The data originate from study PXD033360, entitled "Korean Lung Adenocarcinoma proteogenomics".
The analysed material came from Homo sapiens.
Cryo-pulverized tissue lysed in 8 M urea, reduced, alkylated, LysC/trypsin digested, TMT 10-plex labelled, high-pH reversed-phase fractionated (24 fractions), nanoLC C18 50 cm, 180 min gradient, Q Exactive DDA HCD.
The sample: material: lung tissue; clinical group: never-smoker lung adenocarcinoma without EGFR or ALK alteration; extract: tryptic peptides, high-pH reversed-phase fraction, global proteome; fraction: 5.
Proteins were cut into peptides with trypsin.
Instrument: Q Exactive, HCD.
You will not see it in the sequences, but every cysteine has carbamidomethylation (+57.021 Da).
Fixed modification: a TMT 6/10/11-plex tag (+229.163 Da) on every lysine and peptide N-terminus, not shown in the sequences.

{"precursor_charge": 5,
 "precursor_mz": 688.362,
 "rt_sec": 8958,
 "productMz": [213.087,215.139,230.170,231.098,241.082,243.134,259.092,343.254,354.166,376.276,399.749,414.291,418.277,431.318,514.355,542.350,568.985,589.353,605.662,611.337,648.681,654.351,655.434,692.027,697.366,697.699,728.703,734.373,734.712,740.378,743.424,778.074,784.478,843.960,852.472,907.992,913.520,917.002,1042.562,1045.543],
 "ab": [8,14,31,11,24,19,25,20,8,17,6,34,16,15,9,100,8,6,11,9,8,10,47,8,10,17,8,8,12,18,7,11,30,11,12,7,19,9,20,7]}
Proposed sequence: IAQLEEELEEEQSNM(ox)ELLNDRFRK
Match confidence: very likely, 90%
Also possible: nothing close
Backbone bonds with an ion: 10 of 23; Species: Homo sapiens; Order taken from the database: L8-L17, L18-D20, R21-R23
Marked peaks:
  376.28 y1
  418.28 y4²⁺
  589.35 y7²⁺
  343.25 b1
  414.29 b2
  542.35 b3
  655.43 b4
  784.48 b5
  913.52 b6
  1042.56 b7
  514.36 a3
  215.14 int(LE-CO)
  231.10 int(EE-CO)
  241.08 int(EE-H2O)
  243.13 int(LE)
  259.09 int(EE)
  230.17 cleaved tag